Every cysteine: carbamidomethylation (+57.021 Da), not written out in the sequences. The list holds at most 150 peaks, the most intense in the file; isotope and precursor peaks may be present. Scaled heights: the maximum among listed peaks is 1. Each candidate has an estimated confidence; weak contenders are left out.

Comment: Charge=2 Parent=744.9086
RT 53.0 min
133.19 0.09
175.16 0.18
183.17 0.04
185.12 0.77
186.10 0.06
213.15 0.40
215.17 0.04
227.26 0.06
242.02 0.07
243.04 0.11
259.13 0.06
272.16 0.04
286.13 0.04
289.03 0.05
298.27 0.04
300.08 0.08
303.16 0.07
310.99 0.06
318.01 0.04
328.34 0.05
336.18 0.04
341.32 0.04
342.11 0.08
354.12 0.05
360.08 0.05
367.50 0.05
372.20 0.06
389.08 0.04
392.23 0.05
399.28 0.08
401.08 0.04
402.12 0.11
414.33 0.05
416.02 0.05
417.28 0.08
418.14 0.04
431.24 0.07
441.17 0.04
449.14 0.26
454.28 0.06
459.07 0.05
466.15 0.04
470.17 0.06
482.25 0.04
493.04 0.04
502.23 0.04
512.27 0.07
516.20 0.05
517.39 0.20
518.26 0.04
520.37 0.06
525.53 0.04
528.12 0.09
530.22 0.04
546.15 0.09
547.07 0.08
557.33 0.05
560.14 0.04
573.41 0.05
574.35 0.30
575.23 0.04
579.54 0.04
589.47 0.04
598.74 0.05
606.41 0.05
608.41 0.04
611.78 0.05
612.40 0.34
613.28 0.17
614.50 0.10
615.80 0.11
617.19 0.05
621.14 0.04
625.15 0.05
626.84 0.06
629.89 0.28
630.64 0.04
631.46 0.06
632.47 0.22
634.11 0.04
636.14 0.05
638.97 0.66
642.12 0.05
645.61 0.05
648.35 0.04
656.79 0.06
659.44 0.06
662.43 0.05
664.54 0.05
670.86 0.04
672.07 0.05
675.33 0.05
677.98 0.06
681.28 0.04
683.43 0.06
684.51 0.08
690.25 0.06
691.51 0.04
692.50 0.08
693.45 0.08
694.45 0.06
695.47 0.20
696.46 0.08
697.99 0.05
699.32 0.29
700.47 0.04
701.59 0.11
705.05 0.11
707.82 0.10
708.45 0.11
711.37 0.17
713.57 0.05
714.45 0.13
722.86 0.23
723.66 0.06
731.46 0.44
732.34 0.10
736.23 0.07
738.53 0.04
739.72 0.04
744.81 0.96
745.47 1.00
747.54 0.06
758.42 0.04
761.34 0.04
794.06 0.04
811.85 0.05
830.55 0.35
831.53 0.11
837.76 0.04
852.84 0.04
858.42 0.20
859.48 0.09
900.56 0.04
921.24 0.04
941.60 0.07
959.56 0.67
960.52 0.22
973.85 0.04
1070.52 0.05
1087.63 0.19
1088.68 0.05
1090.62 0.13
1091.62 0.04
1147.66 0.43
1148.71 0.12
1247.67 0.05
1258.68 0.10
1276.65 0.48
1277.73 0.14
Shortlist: {"VIEGMEVVDTIKR": "99%"}
Chemical formula: C64H113N17O21S
Monoisotopic mass: 1487.8018 Da
Precursor error: +0.6 ppm
Intensity explained: 41%
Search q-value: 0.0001
Source protein: Peptidyl-prolyl cis-trans isomerase (ppiB, A0A1S1P3R2)
Residues: 123-135
Organism: Methylorubrum extorquens
Observed mass: 1487.803 Da
Stretches of unproven order: T10-I11
Assigned peaks:
| m/z | ion |
|---|---|
| 185.12 | a2+ |
| 959.56 | y8+ |
| 638.97 | y11++ |
| 1276.65 | y11+ |
| 731.46 | y6+ |
| 1147.66 | y10+ |
| 213.15 | b2+ |
| 830.55 | y7+ |
| 574.35 | y10++ |
| 960.52 | y8+ iso1 |
| 632.47 | y5+ |
| 517.39 | y4+ |
| 695.47 | y12++ |
| 175.16 | y1+ |
| 1277.73 | y11+ iso1 |
| 1090.62 | y9+ |
| 714.45 | y6-NH3+ |
| 1148.71 | y10+ iso1 |
| 831.53 | y7+ iso1 |
| 732.34 | y6+ iso1 |
| 1258.68 | y11-H2O+ |
| 342.11 | b3+ |
| 399.28 | b4+ |
| 303.16 | y2+ |
| 512.27 | b5-H2O+ |
| 736.23 | parent-H2O++ |
| 941.60 | y8-H2O+ |
| 659.44 | b6+ |
| 518.26 | y4+ iso1 |
| 502.23 | a5+ |
| 530.22 | b5+ |
| 1091.62 | y9+ iso1 |
| 758.42 | b7+ |

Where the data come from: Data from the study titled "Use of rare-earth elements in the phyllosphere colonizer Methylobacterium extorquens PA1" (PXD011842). Sample origin: Methylorubrum extorquens PA1. Sample conditions: strain: PA1; material: bacterial cells. Digestion protease: trypsin. Measured on Orbitrap Fusion (HCD). Fragment masses are of low resolution, good to about 0.5 m/z.